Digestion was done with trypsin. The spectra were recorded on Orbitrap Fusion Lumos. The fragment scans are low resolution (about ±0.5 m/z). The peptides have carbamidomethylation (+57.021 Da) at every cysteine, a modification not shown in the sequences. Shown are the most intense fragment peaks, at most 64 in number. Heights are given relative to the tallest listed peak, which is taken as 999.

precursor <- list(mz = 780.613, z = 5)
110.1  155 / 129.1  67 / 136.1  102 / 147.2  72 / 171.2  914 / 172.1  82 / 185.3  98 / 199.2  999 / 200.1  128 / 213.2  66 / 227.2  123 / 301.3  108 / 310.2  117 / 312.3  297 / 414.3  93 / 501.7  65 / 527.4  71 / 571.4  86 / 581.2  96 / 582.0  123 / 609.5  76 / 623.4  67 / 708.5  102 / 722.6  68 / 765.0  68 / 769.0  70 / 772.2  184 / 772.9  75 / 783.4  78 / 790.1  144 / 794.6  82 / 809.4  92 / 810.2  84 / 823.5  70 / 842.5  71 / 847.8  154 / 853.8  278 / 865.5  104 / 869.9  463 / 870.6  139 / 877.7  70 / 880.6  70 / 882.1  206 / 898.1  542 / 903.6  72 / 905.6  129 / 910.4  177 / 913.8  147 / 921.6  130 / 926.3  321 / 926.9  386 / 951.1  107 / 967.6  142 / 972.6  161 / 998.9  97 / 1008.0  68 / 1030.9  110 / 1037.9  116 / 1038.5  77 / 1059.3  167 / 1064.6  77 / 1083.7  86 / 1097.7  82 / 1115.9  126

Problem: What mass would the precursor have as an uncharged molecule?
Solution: Multiplying (m/z − 1.00728) by 5 gives a neutral mass of 3898.029 Da.

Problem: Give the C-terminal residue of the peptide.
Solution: Lysine, written K.

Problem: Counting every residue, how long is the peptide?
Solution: Number of residues: 37.

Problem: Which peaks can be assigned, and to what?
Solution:
110.1  Imm-H
129.1  y1-H2O
136.1  Imm-Y
147.2  y1
171.2  a2
199.2  b2
310.2  y2
312.3  b3
571.4  y4
708.5  b7-NH3
783.4  y6
790.1  y22+++
870.6  y7
913.8  b27+++
921.6  y17++
926.9  y27+++
967.6  y8
1030.9  y19++
1059.3  y30+++
1064.6  y9
1115.9  y21++

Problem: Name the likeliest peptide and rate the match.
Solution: VVILGQDPYHGPGQAHGLAFSVRPGIAPPPSLVNM[Oxidation]YK (prob. 0.99)

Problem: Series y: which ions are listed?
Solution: y1, y2, y4, y6, y7, y8, y9, y17, y19, y21, y22, y27 and y30.

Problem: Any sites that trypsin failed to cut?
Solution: No missed sites.

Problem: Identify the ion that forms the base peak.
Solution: Peak at m/z 199.2, assigned b2: the first 2 residues (VV), charge 1+.